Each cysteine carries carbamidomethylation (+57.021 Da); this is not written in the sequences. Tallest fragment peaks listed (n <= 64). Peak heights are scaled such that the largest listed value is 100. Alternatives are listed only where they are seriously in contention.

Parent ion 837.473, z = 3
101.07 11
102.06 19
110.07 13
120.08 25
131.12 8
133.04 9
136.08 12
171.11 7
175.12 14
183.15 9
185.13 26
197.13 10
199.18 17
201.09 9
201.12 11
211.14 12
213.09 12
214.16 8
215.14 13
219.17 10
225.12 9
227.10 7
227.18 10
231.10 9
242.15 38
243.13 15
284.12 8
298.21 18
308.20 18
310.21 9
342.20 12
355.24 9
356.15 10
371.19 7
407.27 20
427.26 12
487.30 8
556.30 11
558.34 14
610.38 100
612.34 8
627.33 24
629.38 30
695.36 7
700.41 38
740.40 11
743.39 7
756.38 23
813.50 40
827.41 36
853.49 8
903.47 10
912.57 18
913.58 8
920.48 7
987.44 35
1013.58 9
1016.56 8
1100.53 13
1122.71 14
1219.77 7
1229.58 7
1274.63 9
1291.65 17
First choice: QLELHGIELEEPPLVLAAANVVR [secure]
Monoisotopic mass: 2509.3904 Da
Bond coverage: 13 of 22
From protein: Proteasome subunit beta type-9 (PSMB9, P28065)
Stretches of unproven order: Q1-L2, L4-E8, L9-E11, N20-V22
Peak annotations: [(610.38, "y12²⁺"), (813.50, "y8"), (242.15, "b2"), (700.41, "y7"), (629.38, "y6"), (185.13, "int LA"), (407.27, "int PPLV"), (102.06, "imm. E"), (912.57, "y9"), (308.20, "int PPL"), (1291.65, "b11"), (243.13, "int LE"), (175.12, "y1"), (558.34, "y5"), (1122.71, "y11"), (110.07, "imm. H"), (215.14, "int LE-CO"), (211.14, "int PL"), (101.07, "a1"), (903.47, "b8-NH3"), (356.15, "int EEP"), (183.15, "int PL-CO"), (1274.63, "b11-NH3"), (355.24, "int VLAA"), (225.12, "b2-NH3"), (310.21, "int PLV"), (487.30, "y4"), (214.16, "a2"), (227.10, "int EP"), (743.39, "b13²⁺"), (371.19, "b3"), (1219.77, "y12"), (920.48, "b8"), (171.11, "int GI")]

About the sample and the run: Source organism: Homo sapiens. Recorded for this sample: material: formalin-fixed paraffin-embedded tumor tissue; clinical group: diffuse large B-cell lymphoma; mixed: patient tumor and super-SILAC cell line standard; extract: tryptic peptides, strong anion exchange fractionation. Frag. method: HCD.